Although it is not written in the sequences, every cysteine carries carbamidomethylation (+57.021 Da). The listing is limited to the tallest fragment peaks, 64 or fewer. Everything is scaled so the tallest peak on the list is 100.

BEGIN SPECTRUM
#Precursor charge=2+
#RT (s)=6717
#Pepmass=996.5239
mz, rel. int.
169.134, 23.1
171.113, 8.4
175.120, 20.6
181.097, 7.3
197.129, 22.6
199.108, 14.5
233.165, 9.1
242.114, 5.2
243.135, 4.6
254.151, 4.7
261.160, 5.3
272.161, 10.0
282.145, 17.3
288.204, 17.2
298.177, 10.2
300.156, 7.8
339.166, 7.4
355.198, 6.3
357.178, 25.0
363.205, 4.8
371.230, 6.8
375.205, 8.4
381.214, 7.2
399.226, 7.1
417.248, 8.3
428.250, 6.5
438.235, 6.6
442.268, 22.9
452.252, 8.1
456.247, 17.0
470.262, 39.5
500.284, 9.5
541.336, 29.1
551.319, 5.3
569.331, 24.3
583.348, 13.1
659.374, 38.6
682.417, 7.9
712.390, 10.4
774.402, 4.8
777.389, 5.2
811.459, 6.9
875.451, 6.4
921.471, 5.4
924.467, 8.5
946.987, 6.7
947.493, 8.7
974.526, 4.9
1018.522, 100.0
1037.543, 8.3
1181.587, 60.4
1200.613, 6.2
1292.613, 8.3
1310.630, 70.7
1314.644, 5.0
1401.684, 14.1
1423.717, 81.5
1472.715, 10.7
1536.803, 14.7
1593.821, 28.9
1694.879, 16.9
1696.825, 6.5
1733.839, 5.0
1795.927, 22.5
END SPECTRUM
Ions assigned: 175.120 (y1), 288.204 (y2), 417.248 (y3), 659.374 (y5), 774.402 (y6), 921.471 (y7), 1018.522 (y8), 1181.587 (y9), 1310.630 (y10), 1423.717 (y11), 1536.803 (y12), 1593.821 (y13), 1694.879 (y14), 1795.927 (y15), 946.987 (y16++), 197.129 (b2), 298.177 (b3), 399.226 (b4), 456.247 (b5), 569.331 (b6), 682.417 (b7), 811.459 (b8), 974.526 (b9), 1292.613 (y10-H2O), 381.214 (b4-H2O), 438.235 (b5-H2O), 551.319 (b6-H2O), 169.134 (a2), 371.230 (a4), 428.250 (a5), 541.336 (a6), 171.113 (internal GI), 181.097 (internal PT-H2O), 199.108 (internal PT), 243.135 (internal IE), 254.151 (internal TGI-H2O), 272.161 (internal TGI), 282.145 (internal PTT-H2O), 300.156 (internal PTT), 357.178 (internal PTTG), 470.262 (internal PTTGI), 583.348 (internal PTTGII), 947.493 (y16++ M+1)
Proposed sequence: VPTTGIIEYPFDLEEIR
Certainty: 0.99
Chemical formula: C92H142N20O29 | Precursor error: +4.1 ppm | Intensity explained: 83% | Backbone bonds with an ion: 15 of 16 | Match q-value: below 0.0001 | Protein match: Guanine nucleotide-binding protein subunit alpha (692442, A0A8R2C4W7) | Protein positions: 178-194 | Taxon: Bombyx mori | Residues whose order the peaks leave open: L13-E14

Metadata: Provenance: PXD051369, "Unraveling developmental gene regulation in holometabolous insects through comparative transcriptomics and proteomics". Sampled organism(s): Bombyx mori. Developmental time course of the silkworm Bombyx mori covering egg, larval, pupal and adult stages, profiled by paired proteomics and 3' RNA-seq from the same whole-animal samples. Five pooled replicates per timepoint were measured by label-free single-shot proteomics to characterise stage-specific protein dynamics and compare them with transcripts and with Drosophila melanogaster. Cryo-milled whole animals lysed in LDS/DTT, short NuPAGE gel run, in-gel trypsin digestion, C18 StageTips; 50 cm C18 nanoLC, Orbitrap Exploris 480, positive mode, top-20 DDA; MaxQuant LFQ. Conditions of this sample: material: whole animal; time: pupa, day 3 post-pupation; stage: pupa. The proteins had been digested by trypsin. Recorded with HCD fragmentation (instrument: Orbitrap Exploris 480).